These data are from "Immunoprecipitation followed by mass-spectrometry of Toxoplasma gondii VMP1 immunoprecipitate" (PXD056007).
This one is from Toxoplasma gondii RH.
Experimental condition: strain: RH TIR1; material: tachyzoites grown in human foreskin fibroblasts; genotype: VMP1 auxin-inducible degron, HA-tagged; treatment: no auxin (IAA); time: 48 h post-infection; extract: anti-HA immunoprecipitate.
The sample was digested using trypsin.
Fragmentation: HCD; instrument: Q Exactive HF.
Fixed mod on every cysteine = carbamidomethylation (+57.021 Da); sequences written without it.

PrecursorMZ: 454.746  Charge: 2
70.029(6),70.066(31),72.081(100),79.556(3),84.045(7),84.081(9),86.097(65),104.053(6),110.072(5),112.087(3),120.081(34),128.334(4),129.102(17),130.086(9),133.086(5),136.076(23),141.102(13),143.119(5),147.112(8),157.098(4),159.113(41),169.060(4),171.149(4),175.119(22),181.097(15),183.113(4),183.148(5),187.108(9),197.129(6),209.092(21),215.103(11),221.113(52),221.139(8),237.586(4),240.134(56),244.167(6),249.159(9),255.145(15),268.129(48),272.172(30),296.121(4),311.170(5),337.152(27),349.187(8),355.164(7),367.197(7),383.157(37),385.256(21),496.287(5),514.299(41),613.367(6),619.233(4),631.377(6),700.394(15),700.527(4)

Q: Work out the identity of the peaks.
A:
- y1, 175.119
- y2, 272.172
- y3, 385.256
- y4, 514.299
- y5, 613.367
- y6, 700.394
- b2, 209.092
- b3, 296.121
- y2-NH3, 255.145
- y4-H2O, 496.287
- a1, 84.045
- a2, 181.097
- a3, 268.129
- SV-CO internal, 159.113
- SV internal, 187.108
- immonium P, 70.066
- immonium V, 72.081
- immonium L/I, 86.097
- immonium R-NH3, 112.087

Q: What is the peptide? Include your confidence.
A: [Gln->pyro-Glu]-QPSVELPR (confidence 0.99)

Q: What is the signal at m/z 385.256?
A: The ion at m/z 385.256 is y3, corresponding to the last 3 residues (LPR), charge 1+.

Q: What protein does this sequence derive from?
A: Rhoptry neck protein RON8 (TGVEG_306060, A0A125YRV5), residues 2501 to 2508; number of other genes with the same peptide: 1.